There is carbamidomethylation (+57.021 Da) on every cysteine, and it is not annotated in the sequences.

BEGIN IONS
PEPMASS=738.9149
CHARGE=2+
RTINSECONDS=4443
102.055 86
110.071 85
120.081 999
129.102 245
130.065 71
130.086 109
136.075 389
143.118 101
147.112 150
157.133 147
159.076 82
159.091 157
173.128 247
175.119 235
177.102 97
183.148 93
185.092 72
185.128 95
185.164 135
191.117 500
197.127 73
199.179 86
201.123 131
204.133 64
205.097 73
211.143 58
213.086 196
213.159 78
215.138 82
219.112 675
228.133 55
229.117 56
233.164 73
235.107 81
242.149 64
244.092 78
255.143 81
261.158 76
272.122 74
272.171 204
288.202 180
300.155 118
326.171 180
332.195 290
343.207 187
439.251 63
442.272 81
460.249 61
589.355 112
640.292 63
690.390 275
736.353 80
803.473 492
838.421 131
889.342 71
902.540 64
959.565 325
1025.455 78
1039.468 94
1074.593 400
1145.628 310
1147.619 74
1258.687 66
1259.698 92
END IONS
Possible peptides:
- AFLADGVLTFVAPR	0.99
Formula: C70H109N17O18
Calculated mass: 1475.8136 Da
Error: +1.1 ppm
Explained intensity: 59%
Backbone bonds with an ion: 11 of 13
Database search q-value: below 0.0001
Taxon: Phaeodactylum tricornutum
Observed mass: 1475.815 Da
Order taken from the database: A1-F2, T9-F10
What each peak is: 120.081 imm(F), 157.133 LA-CO internal, 175.119 y1, 185.128 LA internal, 185.164 VL-CO internal, 191.117 a2, 197.127 LT-H2O internal, 213.159 VL internal, 215.138 LT internal, 219.112 b2, 233.164 FL-CO internal, 244.092 ADG internal, 255.143 y2-NH3, 261.158 FL internal, 272.122 DGV internal, 272.171 y2, 300.155 LAD internal, 332.195 b3, 343.207 y3, 442.272 y4, 690.390 y6, 803.473 y7, 902.540 y8, 959.565 y9, 1074.593 y10, 1145.628 y11

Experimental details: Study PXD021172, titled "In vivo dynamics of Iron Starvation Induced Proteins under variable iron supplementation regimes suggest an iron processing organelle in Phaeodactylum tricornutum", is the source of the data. The analysed material came from Phaeodactylum tricornutum. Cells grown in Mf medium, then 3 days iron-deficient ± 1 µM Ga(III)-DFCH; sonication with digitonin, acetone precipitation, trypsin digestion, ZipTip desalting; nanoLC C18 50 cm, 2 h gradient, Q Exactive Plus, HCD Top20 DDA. The digestion used trypsin. Instrument: Q Exactive Plus.